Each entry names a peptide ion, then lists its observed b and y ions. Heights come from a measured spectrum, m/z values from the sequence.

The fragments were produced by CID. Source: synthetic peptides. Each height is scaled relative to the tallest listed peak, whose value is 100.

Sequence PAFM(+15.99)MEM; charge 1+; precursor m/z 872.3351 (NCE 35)
723.284 (100) "b6"; 594.241 (41) "b5"; 463.201 (32) "b4"; 704.245 (15) "y5"; 316.166 (7) "b3";
557.177 (7) "y4"; 279.101 (3) "y2"; 410.141 (3) "y3"

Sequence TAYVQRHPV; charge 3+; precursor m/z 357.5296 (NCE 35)
449.748 (100) "y7 2+"; 485.267 (20) "y8 2+"; 173.092 (9) "b2"; 215.139 (4) "y2"; 368.217 (3) "y6 2+";
428.725 (3) "b7 2+"

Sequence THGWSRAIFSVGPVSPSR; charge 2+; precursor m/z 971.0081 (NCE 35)
1216.668 (100) "y12"; 699.378 (75) "y7"; 1032.547 (68) "y10"; 851.955 (55) "y16 2+"; 885.479 (52) "y9";
1145.631 (52) "y11"; 1242.638 (51) "b11"; 920.484 (48) "y17 2+"; 798.447 (40) "y8"; 1299.659 (37) "b12";
725.348 (34) "b6"; 642.357 (31) "y6"; 909.469 (28) "b8"; 796.385 (26) "b7"; 1056.537 (26) "b9";
823.444 (23) "y15 2+"; 1582.812 (22) "b15"; 840.436 (18) "b16 2+"; 1495.781 (18) "b14"; 446.236 (17) "y4";
1766.897 (17) "b17"; 482.215 (14) "b4"; 650.333 (12) "b12 2+"; 686.888 (11) "y13 2+"; 730.404 (11) "y14 2+";
1143.569 (11) "b10"; 569.247 (9) "b5"; 359.204 (8) "y3"; 791.910 (8) "b15 2+"; 883.952 (8) "b17 2+";
528.772 (6) "b9 2+"; 572.288 (6) "b10 2+"; 698.860 (6) "b13 2+"; 748.394 (6) "b14 2+"; 296.135 (5) "b3";
608.838 (5) "y12 2+"; 621.823 (5) "b11 2+"; 1372.770 (5) "y13"; 1396.712 (5) "b13"; 1459.802 (5) "y14";
443.243 (3) "y9 2+"; 516.777 (3) "y10 2+"; 545.304 (3) "y5"; 1679.865 (2) "b16"; 1702.902 (2) "y16"

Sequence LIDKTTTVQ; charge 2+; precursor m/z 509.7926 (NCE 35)
872.509 (100) "b8"; 792.410 (90) "y7"; 677.383 (58) "y6"; 672.393 (49) "b6"; 227.175 (20) "b2";
436.758 (20) "b8 2+"; 571.345 (14) "b5"; 147.076 (13) "y1"; 470.297 (13) "b4"; 453.251 (12) "y8 2+";
448.240 (10) "y4"; 773.440 (10) "b7"; 246.145 (6) "y2"; 347.193 (6) "y3"; 549.288 (6) "y5";
342.202 (4) "b3"; 905.494 (4) "y8"; 336.700 (2) "b6 2+"; 339.195 (2) "y6 2+"; 387.224 (2) "b7 2+";
396.709 (2) "y7 2+"

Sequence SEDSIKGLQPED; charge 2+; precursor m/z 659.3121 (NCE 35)
958.484 (100) "b9"; 360.140 (55) "y3"; 592.793 (27) "b11 2+"; 830.425 (15) "b8"; 488.199 (11) "y4";
330.664 (7) "b6 2+"; 786.399 (6) "y7"; 532.225 (5) "b5"; 615.796 (3) "y11 2+"; 899.483 (3) "y8";
551.275 (2) "y10 2+"; 601.283 (2) "y5"; 263.087 (1) "y2"; 1101.542 (1) "y10"; 1184.579 (1) "b11"